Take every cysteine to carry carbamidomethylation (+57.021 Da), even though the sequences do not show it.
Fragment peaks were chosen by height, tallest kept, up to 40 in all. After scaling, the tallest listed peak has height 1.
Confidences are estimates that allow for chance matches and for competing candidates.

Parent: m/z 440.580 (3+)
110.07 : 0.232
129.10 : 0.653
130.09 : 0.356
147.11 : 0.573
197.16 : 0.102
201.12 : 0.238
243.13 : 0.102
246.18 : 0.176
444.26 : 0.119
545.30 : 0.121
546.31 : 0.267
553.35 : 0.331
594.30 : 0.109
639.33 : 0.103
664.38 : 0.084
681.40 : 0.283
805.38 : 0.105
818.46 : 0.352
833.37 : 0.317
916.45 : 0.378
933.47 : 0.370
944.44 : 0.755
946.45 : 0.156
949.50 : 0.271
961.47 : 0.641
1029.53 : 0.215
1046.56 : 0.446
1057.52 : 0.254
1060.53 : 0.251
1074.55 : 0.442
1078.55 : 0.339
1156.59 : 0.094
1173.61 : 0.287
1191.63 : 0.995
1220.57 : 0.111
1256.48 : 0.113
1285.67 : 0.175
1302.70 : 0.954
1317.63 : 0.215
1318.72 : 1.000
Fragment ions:
147.11	y1+
246.18	y2+
553.35	y5+
681.40	y6+
818.46	y7+
949.50	y8+
1078.55	y9+
1191.63	y10+
639.33	b5+
961.47	b8+
1074.55	b9+
1173.61	b10+
129.10	y1-H2O+
130.09	y1-NH3+
664.38	y6-NH3+
1060.53	y9-H2O+
944.44	b8-NH3+
1057.52	b9-NH3+
1156.59	b10-NH3+
933.47	a8+
1046.56	a9+
243.13	int LE
110.07	imm. H
Suggested sequence: KLEMHQGHLVK (0.99)
Formula: C58H98N18O15S | Explained intensity: 64% | Backbone bonds with an ion: 9 of 10 | Neutral mass: 1318.718 Da

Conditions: Protein digestion was performed with trypsin. For these measurements the instrument was Orbitrap Fusion Lumos. Fragment peaks have been charge-reduced to 1+ wherever their charge could be determined.